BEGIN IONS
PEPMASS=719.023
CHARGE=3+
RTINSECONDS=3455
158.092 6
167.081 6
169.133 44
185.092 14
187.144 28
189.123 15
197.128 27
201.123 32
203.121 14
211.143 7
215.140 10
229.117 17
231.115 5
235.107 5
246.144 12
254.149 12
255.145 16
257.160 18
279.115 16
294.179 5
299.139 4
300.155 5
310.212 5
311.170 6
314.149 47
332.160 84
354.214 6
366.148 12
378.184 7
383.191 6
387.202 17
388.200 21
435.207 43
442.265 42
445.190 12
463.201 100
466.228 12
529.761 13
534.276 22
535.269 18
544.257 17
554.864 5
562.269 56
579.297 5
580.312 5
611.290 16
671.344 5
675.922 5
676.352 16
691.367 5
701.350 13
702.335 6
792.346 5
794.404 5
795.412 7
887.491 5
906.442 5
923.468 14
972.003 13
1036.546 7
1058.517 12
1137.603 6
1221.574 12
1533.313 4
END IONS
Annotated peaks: 189.12: y2 +GL | 246.14: y3 +G | 442.27: y5 +PV | 1058.52: b9 | 529.76: b9 2+ | 1221.57: b10 +Y | 611.29: b10 2+ | 792.35: b13-NH3 2+
Best hit: KDVHFTQMAYYSEIPVGGL, very likely, 85% / something else, long shot, 15%
Protein match: N-alpha-acetyltransferase NAT5 (NAT5, Q08689)
Taxon: Saccharomyces cerevisiae
Observed mass: 2154.047 Da
Peptide ends: one end was not made by the enzyme
Order taken from the database: K1-A9, Y11-I14, P15-V16, G18-L19

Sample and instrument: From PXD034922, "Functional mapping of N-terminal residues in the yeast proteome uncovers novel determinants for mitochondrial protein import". Origin (species): Saccharomyces cerevisiae. IgG affinity purification of protein A-tagged NAT subunits with ribosomes; overnight trypsin digestion; nanoLC C18 50 cm column, 98 min gradient; Q Exactive Plus, positive mode, Top20 data-dependent HCD. Conditions of this sample: strain: BY4741; material: cells; genotype: ARD1-protein A tagged; treatment: bait Ard1p (NatA); extract: IgG affinity purification of translating ribosomes (sel-TRAP). Digestion of the proteins employed trypsin. Ion dissociation was performed by HCD.